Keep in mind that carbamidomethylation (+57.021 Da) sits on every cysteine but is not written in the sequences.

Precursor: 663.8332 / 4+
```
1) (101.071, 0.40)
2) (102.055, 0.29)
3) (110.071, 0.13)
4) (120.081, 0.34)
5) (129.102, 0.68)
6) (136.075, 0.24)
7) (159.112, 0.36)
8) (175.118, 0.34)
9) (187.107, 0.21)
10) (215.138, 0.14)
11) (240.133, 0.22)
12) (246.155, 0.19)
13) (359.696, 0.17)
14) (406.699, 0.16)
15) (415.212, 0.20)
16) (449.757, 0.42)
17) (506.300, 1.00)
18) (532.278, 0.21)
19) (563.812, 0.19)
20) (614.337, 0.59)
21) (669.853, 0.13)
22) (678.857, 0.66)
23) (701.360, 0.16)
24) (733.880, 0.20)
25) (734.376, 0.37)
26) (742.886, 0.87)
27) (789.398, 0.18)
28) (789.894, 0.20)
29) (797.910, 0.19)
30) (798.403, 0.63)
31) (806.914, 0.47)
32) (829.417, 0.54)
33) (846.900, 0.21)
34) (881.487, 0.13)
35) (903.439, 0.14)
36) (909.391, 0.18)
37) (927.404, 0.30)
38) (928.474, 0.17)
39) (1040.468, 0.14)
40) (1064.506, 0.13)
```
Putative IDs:
1. EKYTFEEIQQETDIPERELVR: 0.90
Formula: C116H182N30O41
Calculated mass: 2651.3079 Da
Explained intensity: 65%
Protein match: Cullin-3 (CUL3, Q13618)
Residues: 609-629
Residues the ladder does not order: E1-E7, P15-V20
Fragment annotation: 175.118 [y1], 449.757 [y7^2], 506.300 [y8^2], 563.812 [y9^2], 614.337 [y10^2], 678.857 [y11^2], 742.886 [y12^2], 806.914 [y13^2], 927.404 [b7], 881.487 [y7-17], 669.853 [y11-18^2], 733.880 [y12-18^2], 734.376 [y12-17^2], 797.910 [y13-18^2], 798.403 [y13-17^2], 240.133 [b2-18], 909.391 [b7-18], 102.055 [a1], 101.071 [immonium Q], 120.081 [immonium F], 136.075 [immonium Y]

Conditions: Sample from Homo sapiens. Sample details: material: ejaculated spermatozoa. Protein cleavage by trypsin. Fragmentation mode: HCD.